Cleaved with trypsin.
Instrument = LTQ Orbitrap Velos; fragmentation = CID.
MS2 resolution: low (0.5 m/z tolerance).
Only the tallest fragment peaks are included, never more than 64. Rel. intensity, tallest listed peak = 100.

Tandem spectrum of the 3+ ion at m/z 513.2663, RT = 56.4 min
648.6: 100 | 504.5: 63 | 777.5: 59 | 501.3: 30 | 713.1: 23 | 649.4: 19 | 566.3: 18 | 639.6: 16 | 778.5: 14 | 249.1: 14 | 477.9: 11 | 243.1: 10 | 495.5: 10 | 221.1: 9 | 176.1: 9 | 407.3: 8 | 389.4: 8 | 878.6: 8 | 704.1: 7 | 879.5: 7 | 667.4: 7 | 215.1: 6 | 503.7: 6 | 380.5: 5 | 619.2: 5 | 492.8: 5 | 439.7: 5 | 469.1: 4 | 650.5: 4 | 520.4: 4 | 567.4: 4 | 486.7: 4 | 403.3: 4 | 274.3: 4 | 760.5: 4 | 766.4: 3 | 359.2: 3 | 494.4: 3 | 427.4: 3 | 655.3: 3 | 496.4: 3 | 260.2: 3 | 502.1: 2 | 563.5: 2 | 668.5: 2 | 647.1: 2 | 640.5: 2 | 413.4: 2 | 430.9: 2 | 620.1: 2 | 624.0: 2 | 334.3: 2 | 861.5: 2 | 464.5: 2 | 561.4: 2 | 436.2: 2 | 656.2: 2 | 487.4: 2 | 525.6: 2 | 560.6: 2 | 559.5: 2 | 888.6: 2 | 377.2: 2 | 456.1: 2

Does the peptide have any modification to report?
No modification to report.

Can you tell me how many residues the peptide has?
It contains 13 residues.

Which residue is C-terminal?
R, that is, arginine.

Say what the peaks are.
274.3 → y2
403.3 → y3
566.3 → y4
667.4 → y5
563.5 → y9^2
648.6 → y11^2
713.1 → y12^2
243.1 → b2
413.4 → b4
486.7 → b9^2
639.6 → y11-H2O^2
477.9 → b9-H2O^2
215.1 → a2
567.4 → y4 13C
668.5 → y5 13C

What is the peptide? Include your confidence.
IEGLKDNTTYEVR
P(correct): 0.99

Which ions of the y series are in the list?
y2, y3, y4, y5, y9, y11 and y12.